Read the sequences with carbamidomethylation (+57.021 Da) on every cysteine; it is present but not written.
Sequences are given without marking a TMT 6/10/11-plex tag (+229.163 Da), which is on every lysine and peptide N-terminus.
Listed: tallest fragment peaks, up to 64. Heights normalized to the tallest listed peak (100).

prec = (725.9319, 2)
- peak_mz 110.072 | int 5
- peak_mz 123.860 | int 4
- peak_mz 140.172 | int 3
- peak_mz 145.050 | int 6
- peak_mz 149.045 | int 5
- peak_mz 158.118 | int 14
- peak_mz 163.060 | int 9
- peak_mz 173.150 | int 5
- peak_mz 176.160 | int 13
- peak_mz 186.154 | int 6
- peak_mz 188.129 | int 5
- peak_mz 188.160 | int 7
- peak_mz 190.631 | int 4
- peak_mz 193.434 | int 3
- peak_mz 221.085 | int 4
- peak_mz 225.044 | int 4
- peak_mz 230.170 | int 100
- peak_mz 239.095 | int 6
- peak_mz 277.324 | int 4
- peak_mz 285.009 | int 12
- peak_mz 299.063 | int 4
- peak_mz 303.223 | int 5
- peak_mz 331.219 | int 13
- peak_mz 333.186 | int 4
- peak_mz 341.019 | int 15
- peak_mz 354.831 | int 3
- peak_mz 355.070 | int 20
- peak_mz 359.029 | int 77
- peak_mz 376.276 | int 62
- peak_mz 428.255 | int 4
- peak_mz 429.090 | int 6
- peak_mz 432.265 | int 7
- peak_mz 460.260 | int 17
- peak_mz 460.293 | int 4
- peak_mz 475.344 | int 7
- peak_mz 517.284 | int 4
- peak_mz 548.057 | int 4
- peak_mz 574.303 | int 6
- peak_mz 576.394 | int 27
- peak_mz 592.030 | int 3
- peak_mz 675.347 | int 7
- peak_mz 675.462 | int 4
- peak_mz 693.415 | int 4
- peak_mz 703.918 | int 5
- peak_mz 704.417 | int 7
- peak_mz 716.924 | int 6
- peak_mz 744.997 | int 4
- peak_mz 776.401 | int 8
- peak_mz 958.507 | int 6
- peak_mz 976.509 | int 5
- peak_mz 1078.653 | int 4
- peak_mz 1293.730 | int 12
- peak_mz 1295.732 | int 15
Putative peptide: TEGGTTVTVK
ID confidence: 99%
Precursor error: +3.3 ppm | Intensity explained: 47% | Cleavages seen: 9 of 9 | Organism: Mus musculus | Precursor neutral mass: 1449.849 Da
Fragment matches:
376.276 → y1
475.344 → y2
576.394 → y3
675.462 → y4
331.219 → b1
460.260 → b2
517.284 → b3
574.303 → b4
675.347 → b5
776.401 → b6
976.509 → b8
958.507 → b8-H2O
303.223 → a1
432.265 → a2
716.924 → parent-H2O++
230.170 → tag ion

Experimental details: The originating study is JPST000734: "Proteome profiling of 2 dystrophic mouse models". The sample was taken from Mus musculus. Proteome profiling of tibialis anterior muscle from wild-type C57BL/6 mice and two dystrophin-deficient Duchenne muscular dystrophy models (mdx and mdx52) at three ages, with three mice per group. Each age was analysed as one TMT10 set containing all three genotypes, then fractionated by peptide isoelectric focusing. Enzyme: trypsin. Fragmentation was carried out by HCD, with Q Exactive as the instrument.